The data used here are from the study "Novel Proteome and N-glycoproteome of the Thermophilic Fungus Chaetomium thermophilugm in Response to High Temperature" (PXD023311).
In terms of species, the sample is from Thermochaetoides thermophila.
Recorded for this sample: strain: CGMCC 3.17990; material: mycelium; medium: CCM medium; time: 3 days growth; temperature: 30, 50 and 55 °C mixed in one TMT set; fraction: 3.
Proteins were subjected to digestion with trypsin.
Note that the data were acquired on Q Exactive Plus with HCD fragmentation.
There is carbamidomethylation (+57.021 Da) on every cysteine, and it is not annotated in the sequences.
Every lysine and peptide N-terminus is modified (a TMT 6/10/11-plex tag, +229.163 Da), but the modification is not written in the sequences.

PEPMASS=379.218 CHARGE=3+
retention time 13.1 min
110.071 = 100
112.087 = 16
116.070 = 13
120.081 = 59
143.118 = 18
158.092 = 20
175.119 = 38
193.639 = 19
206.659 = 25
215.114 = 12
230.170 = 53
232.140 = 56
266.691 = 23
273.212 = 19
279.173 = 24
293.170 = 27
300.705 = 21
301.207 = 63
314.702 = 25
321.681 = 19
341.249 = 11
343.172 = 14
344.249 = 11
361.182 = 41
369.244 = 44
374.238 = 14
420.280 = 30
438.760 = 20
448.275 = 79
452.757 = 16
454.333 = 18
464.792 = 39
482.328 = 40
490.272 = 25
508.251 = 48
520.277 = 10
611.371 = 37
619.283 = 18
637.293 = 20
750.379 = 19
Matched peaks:
- imm(R-NH3), 112.087
- imm(F), 120.081
- y1-NH3, 158.092
- y1, 175.119
- b1^2, 193.639
- y2-NH3, 215.114
- intact tag, 230.170
- y2, 232.140
- b3^2, 314.702
- y3-H2O, 343.172
- y3, 361.182
- b5^2, 452.757
- b2-NH3, 482.328
- y4, 508.251
- b3-NH3, 611.371
- y5-H2O, 619.283
- y5, 637.293
- y6, 750.379
Peptide candidates: {"RLEFEGR": 0.99}
Mods: only the fixed ones | Molecular formula: C47[13C]4H83N14[15N]O14 | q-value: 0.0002 | Protein match: Structural maintenance of chromosomes protein (CTHT_0026200, G0S6B9) | Position in protein: 809-815 | Protein's organism: Chaetomium thermophilum | Observed mass: 1134.632 Da